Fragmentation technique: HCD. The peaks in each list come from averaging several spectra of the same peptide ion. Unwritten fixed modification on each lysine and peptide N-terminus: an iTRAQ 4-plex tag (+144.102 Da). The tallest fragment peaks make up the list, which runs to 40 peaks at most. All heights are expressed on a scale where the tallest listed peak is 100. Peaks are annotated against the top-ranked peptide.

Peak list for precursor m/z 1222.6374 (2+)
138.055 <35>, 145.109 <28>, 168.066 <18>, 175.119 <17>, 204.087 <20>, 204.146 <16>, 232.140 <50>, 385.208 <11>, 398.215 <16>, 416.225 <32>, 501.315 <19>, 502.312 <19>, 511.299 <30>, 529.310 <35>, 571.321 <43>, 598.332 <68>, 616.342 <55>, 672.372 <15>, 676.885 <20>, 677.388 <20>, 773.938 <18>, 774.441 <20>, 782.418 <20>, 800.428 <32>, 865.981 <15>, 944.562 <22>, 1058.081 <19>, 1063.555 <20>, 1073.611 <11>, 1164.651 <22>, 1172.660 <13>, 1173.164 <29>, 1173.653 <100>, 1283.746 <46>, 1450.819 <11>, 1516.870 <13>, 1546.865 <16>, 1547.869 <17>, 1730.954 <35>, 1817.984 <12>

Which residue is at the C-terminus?
Residue: arginine (R).

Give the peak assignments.
175.119: y1
571.321: y5
672.372: y6
944.562: y7
1073.611: y8
1283.746: y10
232.140: b1
416.225: b3
529.310: b4
616.342: b5
800.428: b7
676.885: y11-H3PO4++
1546.865: y13-H3PO4
773.938: y13-H3PO4++
1730.954: y15-H3PO4
865.981: y15-H3PO4++
1817.984: y16-H3PO4
1058.081: y19-H3PO4++
398.215: b3-H2O
511.299: b4-H2O
598.332: b5-H2O
782.418: b7-H2O
1063.555: b10-H3PO4
204.146: a1
501.315: a4
1173.653: parent-H3PO4++
385.208: int. PSLS
145.109: tag ion
677.388: y11-H3PO4++ 13C
774.441: y13-H3PO4++ 13C
1547.869: y13-H3PO4 13C

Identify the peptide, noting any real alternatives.
1) SPSLSPSPPS[Phospho]PIEKTPLGER [98%]

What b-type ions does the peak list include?
b1, b3, b4, b5 and b7.